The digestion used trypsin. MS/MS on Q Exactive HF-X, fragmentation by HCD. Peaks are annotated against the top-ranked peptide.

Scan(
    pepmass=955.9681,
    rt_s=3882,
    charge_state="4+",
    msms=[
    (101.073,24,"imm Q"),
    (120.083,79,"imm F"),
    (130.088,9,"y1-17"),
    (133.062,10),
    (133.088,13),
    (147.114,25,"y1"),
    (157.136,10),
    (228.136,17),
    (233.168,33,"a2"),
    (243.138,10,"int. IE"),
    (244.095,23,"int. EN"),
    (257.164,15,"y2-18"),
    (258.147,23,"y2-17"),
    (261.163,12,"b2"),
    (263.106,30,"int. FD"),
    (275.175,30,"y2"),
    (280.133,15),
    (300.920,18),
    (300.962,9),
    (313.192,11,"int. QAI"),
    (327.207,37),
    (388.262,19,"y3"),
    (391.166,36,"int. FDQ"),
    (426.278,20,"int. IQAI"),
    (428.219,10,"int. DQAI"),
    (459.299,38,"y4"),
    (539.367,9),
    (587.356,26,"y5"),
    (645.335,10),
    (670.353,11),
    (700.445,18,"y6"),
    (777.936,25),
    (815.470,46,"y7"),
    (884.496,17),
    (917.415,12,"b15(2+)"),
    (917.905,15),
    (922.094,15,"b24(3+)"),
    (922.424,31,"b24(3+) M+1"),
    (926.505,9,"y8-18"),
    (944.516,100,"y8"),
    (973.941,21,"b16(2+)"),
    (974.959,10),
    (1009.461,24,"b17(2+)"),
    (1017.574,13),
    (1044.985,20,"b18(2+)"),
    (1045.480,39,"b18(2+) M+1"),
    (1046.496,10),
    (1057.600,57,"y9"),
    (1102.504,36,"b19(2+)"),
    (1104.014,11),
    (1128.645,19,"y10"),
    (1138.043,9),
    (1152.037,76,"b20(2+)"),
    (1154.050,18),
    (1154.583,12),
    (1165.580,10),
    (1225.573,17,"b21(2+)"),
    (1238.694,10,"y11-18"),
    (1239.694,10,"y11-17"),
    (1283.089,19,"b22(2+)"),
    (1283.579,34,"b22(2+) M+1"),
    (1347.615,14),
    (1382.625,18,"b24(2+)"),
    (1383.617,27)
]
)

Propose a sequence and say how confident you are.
{"FIENDDIHDYAAYHELAAN[+0.9840]VFDQAIEDIQAIQK": 0.95}

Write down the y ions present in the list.
y1, y2, y3, y4, y5, y6, y7, y8, y9 and y10.